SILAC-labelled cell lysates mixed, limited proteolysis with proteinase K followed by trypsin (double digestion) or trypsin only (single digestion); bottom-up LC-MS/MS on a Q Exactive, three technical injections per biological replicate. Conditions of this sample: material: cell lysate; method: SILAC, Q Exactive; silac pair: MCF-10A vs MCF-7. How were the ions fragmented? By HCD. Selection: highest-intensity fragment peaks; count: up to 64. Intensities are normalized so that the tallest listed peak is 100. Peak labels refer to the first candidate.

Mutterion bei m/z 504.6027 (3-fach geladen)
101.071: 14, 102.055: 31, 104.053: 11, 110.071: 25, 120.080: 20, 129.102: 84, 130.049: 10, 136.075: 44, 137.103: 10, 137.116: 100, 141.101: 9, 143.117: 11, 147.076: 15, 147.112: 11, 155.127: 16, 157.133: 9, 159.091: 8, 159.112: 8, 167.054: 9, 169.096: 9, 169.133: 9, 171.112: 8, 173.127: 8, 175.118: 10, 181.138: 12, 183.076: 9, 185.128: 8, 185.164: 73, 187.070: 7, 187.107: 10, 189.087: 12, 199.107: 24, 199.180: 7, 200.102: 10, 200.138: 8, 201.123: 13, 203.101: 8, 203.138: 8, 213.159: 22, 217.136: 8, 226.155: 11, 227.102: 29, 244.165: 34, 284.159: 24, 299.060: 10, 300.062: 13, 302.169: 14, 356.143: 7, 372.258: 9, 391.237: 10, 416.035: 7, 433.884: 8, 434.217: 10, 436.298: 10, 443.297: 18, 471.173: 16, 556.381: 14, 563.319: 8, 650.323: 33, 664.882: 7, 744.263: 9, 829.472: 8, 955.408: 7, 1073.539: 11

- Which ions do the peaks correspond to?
  y1 +K (147.112), y2 +P (244.165), y3 +K (372.258), y4 +A (443.297), y5 +L (556.381), y8 +SGE (829.472), y10 +ED (1073.539), y12(2+) +PE (650.323), y12(3+) (433.884), b2 +VL (213.159), y1-H2O (129.102), y2-H2O (226.155), a2 (185.164), int. PEE (356.143), int. PEED (471.173), Imm-E (102.055), y12(3+)+i (434.217)

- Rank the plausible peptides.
  VLPEEDSGELAKPK [0.99]